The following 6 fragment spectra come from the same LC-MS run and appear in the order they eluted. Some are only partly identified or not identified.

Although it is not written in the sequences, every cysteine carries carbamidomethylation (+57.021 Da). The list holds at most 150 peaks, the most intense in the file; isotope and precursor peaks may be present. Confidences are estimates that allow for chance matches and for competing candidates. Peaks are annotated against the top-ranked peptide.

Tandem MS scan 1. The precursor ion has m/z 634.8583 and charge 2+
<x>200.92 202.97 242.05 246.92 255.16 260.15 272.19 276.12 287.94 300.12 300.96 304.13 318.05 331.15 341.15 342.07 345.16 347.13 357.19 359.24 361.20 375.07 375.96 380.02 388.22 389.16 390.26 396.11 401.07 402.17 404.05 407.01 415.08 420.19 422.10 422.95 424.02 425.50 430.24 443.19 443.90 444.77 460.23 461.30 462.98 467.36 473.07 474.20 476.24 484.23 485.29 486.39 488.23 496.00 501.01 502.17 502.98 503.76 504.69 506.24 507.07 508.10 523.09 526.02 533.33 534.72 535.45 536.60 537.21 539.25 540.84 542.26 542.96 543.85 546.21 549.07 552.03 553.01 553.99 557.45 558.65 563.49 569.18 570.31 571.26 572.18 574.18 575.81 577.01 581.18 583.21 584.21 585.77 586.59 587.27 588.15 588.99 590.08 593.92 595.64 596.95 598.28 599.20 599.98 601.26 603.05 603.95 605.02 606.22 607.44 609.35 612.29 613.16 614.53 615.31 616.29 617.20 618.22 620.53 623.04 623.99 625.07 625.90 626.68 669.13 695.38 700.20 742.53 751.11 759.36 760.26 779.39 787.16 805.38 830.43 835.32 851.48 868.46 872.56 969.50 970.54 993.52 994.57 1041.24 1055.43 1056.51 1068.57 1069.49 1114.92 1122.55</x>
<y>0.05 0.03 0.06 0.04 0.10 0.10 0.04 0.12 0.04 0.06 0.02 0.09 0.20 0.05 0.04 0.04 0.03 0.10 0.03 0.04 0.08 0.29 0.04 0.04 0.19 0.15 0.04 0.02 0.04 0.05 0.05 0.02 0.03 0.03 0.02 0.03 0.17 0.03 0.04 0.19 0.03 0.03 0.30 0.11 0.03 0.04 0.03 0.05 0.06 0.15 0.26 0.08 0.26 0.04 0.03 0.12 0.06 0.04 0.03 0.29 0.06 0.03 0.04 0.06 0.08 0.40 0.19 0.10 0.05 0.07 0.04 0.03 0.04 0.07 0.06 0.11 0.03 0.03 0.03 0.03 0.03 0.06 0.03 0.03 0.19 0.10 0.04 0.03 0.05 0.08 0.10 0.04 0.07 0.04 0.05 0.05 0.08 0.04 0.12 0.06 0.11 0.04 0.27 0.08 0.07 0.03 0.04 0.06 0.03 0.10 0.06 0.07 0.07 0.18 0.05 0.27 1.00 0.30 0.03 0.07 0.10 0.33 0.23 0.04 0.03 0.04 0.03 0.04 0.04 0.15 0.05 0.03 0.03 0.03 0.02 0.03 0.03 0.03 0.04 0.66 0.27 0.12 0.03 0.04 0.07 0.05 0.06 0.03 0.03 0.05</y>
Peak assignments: 276.12: y2; 533.33: y4; 759.36: y6; 872.56: y7; 969.50: y8; 485.29: y8^2; 1068.57: y9; 534.72: y9^2; 300.12: b3; 607.44: b6; 993.52: b9; 1122.55: b10; 388.22: y3-NH3; 272.19: a3; 760.26: y6 iso1; 970.54: y8 iso1; 994.57: b9 iso1; 1069.49: y9 iso1
Match: TVVPLPEKEEK (very strong, 98%)
Error: -0.3 ppm; Matched intensity: 20%; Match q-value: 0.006; Precursor neutral mass: 1267.702 Da

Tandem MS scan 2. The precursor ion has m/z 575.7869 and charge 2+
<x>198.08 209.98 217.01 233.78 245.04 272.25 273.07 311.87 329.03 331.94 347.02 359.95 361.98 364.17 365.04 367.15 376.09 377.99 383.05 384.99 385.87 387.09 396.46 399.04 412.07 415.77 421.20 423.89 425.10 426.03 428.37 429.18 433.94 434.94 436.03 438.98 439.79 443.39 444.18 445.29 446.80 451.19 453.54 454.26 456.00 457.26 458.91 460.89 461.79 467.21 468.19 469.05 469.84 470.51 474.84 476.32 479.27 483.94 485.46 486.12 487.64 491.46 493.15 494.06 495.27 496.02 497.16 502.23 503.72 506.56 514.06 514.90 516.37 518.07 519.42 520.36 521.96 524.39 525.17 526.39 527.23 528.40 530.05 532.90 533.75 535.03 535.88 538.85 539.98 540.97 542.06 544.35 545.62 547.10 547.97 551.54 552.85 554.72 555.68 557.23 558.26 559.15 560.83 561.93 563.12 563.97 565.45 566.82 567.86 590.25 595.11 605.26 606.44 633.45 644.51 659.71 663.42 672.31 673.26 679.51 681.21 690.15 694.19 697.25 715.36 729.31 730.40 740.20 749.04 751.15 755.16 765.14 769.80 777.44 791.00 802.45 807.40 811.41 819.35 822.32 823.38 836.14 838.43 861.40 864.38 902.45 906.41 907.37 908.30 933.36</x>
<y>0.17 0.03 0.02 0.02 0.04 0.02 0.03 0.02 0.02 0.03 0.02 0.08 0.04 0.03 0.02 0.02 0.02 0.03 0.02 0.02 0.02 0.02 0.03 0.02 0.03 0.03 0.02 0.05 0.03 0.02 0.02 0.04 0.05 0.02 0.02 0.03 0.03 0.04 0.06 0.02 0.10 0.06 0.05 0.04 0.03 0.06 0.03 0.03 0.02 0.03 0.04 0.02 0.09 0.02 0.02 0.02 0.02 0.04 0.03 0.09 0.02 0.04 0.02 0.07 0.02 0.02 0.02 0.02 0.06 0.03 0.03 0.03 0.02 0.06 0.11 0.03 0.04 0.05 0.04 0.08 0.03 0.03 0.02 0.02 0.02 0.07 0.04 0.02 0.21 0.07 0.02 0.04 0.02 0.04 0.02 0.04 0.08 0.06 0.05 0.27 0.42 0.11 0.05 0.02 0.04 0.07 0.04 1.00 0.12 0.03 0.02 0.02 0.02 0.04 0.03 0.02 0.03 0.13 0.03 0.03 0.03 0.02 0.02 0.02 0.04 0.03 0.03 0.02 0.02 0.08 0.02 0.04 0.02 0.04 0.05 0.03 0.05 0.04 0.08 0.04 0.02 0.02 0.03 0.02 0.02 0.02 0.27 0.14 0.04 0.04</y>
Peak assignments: 457.26: y4; 672.31: y6; 819.35: y7; 906.41: y8; 519.42: y9^2; 245.04: b2; 479.27: b4; 822.32: b7; 566.82: precursor-H2O^2; 673.26: y6 iso1; 823.38: b7 iso1; 907.37: y8 iso1
Match: IMSFSQQGPR (moderate, 75%)
Precursor neutral mass: 1149.559 Da

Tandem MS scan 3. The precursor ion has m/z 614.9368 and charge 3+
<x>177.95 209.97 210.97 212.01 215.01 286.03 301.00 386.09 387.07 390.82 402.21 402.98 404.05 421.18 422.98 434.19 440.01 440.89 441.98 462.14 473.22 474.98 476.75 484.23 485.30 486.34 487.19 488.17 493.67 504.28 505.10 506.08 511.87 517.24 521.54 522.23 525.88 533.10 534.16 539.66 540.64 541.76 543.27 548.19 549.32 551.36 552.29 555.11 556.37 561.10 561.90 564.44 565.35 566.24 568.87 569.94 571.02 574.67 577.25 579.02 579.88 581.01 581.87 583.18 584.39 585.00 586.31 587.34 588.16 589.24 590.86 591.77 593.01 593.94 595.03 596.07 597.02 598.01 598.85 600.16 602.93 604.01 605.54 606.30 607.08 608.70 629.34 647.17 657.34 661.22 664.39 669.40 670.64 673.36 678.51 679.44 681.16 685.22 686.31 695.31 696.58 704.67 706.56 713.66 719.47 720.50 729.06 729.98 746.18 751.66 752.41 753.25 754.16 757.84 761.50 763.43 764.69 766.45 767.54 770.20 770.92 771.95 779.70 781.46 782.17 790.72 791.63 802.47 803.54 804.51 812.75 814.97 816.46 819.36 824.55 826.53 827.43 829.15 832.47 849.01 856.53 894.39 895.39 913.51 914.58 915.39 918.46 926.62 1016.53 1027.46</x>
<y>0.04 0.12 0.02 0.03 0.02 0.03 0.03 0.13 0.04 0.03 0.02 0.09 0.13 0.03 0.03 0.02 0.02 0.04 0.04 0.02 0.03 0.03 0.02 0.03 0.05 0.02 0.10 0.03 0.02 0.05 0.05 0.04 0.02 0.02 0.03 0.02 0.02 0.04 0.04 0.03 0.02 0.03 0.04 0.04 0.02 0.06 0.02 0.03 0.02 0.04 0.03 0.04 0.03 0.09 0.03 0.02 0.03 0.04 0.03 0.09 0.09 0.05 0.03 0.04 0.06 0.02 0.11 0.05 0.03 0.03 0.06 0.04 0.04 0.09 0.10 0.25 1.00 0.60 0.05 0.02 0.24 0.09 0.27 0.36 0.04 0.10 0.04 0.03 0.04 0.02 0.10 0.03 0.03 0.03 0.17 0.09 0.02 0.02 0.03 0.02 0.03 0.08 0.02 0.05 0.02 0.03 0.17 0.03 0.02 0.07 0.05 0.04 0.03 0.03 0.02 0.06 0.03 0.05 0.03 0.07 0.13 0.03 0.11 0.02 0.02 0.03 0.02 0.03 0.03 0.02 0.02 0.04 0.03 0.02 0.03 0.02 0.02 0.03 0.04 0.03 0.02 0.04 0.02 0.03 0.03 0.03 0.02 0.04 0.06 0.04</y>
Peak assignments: 485.30: y3; 586.31: y4; 657.34: y5; 678.51: y11^2; 779.70: y13^2; 593.94: b11^2; 486.34: y3 iso1; 587.34: y4 iso1
Match: DGLMATHDEDTATYFR (weak, 55%)
Precursor neutral mass: 1841.789 Da

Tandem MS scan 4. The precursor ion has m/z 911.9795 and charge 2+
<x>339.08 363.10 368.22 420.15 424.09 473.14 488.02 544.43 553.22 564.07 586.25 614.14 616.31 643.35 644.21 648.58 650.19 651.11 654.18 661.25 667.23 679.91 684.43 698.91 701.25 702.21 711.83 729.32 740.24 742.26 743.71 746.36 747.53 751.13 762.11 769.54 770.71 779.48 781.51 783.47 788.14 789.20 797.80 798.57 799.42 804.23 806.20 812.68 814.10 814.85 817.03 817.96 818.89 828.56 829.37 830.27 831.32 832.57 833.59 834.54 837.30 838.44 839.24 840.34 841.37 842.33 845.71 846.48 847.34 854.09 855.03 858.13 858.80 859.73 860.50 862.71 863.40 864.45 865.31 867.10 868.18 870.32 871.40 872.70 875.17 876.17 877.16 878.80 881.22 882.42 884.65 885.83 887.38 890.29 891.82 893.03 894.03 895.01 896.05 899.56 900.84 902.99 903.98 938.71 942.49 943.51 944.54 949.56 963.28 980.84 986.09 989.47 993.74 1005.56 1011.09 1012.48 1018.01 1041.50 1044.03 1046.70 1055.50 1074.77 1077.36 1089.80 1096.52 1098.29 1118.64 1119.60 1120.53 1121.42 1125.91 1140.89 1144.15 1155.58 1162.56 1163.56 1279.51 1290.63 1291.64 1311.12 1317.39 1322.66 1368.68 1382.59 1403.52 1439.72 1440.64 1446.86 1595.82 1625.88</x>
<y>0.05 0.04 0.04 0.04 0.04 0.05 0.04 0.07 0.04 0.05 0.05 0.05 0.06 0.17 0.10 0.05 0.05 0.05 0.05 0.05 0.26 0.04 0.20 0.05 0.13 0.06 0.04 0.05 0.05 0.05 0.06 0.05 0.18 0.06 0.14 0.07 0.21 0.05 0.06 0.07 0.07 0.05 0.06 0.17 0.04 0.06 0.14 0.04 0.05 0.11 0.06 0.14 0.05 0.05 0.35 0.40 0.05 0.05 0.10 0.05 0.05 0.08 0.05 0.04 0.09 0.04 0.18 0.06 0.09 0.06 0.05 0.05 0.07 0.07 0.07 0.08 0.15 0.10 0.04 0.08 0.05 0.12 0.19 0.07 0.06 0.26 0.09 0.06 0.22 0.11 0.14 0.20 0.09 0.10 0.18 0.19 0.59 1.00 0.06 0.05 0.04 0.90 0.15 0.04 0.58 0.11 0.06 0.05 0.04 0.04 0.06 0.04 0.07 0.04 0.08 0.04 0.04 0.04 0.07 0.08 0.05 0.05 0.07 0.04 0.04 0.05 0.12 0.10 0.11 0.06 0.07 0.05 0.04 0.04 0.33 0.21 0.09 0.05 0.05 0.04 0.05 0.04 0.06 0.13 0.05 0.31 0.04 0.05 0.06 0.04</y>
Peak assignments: 643.35: y6; 942.49: y9; 1162.56: y11; 1382.59: y13; 1439.72: y14; 1595.82: y16; 798.57: y16^2; 661.25: b7; 881.22: b9; 1279.51: b13; 424.09: b5-NH3; 701.25: b8-NH3; 863.40: b9-H2O; 902.99: precursor-H2O^2; 702.21: b8-NH3 iso1; 864.45: b9-H2O iso1; 943.51: y9 iso1; 1163.56: y11 iso1; 1440.64: y14 iso1
Match: QVGVGGYGYPAMVALNVK (very strong, 99%)
Error: -0.2 ppm; Matched intensity: 25%; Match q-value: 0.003; Precursor neutral mass: 1821.944 Da

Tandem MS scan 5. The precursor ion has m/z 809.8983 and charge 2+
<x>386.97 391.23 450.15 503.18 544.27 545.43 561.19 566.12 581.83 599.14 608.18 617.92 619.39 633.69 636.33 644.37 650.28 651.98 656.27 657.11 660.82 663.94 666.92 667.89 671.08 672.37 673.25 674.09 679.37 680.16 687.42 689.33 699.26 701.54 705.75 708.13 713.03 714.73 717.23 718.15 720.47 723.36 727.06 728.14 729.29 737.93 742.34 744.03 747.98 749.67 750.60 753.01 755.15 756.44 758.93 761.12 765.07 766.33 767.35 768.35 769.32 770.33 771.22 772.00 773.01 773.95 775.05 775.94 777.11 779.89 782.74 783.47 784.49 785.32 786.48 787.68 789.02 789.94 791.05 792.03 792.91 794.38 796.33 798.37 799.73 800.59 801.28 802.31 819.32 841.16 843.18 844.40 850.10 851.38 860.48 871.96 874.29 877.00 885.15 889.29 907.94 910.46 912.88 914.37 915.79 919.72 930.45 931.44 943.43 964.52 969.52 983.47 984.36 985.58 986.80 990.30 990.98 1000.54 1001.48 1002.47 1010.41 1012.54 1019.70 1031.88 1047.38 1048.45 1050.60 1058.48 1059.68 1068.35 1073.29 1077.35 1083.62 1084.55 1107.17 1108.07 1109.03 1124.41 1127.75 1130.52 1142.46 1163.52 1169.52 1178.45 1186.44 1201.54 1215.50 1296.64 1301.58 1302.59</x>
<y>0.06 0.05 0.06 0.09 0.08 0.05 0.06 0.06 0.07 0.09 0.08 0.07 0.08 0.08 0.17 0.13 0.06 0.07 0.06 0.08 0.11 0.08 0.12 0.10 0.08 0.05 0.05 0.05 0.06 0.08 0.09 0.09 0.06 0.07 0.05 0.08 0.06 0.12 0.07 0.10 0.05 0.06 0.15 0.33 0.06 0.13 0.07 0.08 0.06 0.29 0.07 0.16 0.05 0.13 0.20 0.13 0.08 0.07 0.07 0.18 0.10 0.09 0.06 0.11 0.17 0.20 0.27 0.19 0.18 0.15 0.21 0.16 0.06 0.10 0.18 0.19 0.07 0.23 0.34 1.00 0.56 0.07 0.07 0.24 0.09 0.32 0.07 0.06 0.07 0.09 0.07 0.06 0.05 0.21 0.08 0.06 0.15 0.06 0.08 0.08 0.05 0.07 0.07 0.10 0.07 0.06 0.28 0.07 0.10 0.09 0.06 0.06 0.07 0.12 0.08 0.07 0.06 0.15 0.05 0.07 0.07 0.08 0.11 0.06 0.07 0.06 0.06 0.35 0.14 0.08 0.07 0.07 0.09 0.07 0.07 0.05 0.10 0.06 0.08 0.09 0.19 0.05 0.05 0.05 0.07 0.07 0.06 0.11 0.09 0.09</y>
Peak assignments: 636.33: y5; 783.47: y6; 930.45: y7; 1058.48: y9; 1301.58: y11; 561.19: b5; 689.33: b7; 544.27: b5-NH3; 672.37: b7-NH3; 819.32: b8-NH3; 800.59: precursor-H2O^2; 784.49: y6 iso1; 931.44: y7 iso1; 1302.59: y11 iso1
Match: FAVDQGAFFDQFVK (strong, 90%)
Error: -0.4 ppm; Matched intensity: 12%; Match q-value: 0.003; Precursor neutral mass: 1617.782 Da

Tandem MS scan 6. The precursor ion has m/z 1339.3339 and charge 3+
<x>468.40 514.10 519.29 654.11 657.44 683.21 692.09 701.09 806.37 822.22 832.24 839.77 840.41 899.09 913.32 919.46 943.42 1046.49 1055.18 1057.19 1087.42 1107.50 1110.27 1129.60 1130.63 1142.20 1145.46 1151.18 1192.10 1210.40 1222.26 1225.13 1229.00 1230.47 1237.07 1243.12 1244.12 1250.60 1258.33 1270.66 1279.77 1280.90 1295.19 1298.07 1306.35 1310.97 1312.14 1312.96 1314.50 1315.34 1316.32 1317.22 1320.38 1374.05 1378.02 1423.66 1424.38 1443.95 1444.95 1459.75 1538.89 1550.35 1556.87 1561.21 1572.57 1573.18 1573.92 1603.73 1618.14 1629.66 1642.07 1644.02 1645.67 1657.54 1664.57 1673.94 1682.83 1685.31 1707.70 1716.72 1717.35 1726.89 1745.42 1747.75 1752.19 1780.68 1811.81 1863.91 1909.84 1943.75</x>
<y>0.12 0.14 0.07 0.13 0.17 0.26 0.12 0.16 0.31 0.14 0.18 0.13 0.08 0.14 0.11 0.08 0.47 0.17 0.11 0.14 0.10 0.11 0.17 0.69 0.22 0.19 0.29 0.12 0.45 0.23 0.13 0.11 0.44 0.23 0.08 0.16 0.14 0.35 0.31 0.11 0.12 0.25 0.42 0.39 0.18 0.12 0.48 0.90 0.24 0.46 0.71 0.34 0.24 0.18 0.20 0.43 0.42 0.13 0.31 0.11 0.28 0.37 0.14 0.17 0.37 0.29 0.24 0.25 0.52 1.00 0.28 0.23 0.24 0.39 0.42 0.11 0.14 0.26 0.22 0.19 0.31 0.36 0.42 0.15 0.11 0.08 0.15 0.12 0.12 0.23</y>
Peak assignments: 519.29: y5; 806.37: y8; 919.46: y9; 1129.60: y11; 1314.50: y13; 1087.42: y22^2; 1237.07: y25^2; 1423.66: y28^2; 1459.75: y29^2; 1572.57: y31^2; 1629.66: y32^2; 1716.72: y34^2; 1752.19: y35^2; 514.10: b5; 1295.19: b26^2; 1685.31: b34^2; 1538.89: y16-NH3; 1222.26: b24-H2O^2; 1250.60: b25-H2O^2; 1130.63: y11 iso1
Match: AELAEASSNPEAFLLDALHSSGYSGALANPLIASEASVSR (strong, 90%)
Error: -0.3 ppm; Matched intensity: 25%; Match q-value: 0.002; Precursor neutral mass: 4014.980 Da

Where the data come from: Protease for the digest: trypsin. Fragmentation type: CID. Low-resolution MS/MS; allow 0.5 m/z on fragment masses.